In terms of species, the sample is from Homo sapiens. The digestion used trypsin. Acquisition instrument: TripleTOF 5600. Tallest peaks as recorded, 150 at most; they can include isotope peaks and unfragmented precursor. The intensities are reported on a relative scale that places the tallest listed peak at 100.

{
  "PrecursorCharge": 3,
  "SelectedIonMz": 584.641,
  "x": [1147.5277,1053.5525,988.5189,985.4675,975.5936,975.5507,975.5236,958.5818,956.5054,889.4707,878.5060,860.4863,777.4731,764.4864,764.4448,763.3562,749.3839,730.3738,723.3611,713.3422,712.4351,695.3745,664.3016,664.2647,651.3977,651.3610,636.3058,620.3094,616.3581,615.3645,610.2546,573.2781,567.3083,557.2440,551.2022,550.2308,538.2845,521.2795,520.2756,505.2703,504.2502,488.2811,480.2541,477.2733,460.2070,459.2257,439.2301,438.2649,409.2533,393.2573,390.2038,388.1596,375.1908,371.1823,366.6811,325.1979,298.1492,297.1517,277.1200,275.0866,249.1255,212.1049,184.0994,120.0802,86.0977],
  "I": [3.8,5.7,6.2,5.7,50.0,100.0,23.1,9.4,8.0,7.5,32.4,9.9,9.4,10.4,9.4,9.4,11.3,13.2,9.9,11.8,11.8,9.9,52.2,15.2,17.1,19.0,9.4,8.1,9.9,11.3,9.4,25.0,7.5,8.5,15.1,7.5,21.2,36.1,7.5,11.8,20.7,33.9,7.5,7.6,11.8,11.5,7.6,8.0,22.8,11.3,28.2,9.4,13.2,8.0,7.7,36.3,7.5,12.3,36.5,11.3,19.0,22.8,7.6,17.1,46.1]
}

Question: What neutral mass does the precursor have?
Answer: 1750.901 Da, the result of (m/z minus 1.00728) times 3.

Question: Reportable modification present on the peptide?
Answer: Yes, the peptide is modified: carbamidomethylation on C5.

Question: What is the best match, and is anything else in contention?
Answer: FEINC(+57.02)IPNLIEYVK 99%

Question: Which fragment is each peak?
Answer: y(8) (975.5507); Imm-L/I (86.0977); b(2) (277.1200); y(8)++ (488.2811); y(7) (878.5060); b(3) (390.2038); y(3) (409.2533); y(4) (538.2845); b(4) (504.2502); a(2) (249.1255); y(5) (651.3610); Imm-F (120.0802); b(5) (664.2647); internal PNLIEY (730.3738); internal IEYV (505.2703); y(7)-H2O (860.4863); y(6) (764.4448); y(4)-H2O (520.2756)

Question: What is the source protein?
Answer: Protein virilizer homolog (VIRMA, Q69YN4), residues 903 to 916.

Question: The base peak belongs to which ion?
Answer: Ion: y(8). m/z: 975.5507. Corresponds to the last 8 residues (PNLIEYVK), charge 1+.